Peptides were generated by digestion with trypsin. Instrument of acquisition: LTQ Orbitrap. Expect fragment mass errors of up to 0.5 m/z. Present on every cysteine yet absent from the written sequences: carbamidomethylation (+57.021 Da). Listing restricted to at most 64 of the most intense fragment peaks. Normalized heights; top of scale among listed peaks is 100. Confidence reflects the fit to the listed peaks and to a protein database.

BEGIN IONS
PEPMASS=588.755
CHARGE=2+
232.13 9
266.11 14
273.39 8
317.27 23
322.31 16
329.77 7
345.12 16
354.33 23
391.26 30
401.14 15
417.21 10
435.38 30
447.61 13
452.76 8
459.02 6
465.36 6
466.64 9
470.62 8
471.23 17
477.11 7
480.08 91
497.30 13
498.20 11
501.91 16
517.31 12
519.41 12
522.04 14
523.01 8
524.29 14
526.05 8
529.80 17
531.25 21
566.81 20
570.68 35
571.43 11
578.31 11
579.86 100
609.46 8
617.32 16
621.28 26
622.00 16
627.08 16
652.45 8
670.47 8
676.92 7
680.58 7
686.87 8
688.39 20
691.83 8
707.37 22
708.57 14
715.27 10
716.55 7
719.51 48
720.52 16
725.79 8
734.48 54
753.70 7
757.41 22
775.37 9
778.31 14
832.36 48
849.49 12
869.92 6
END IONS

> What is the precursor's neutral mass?
Neutral mass: 1175.495 Da; formula: (m/z − 1.00728) × 2.

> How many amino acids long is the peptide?
It has 11 residues.

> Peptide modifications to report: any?
Yes. Reportable: phosphorylation on S9.

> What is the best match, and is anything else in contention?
{"SSGLGSAQS[Phospho]FR": "very likely"}

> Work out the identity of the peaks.
232.13,b3+
317.27,a4+
322.31,y2+
345.12,b4+ or y5++
391.26,y3-H3PO4+
471.23,b6-H2O+ or y3-H2O+
501.91,y9++
519.41,y4-H3PO4+
579.86,prec-H2O++
617.32,y4+
688.39,y5+ or b8+
734.48,y7-H3PO4+
757.41,b9-H3PO4+ or y6-H2O+
775.37,y6+
832.36,y7+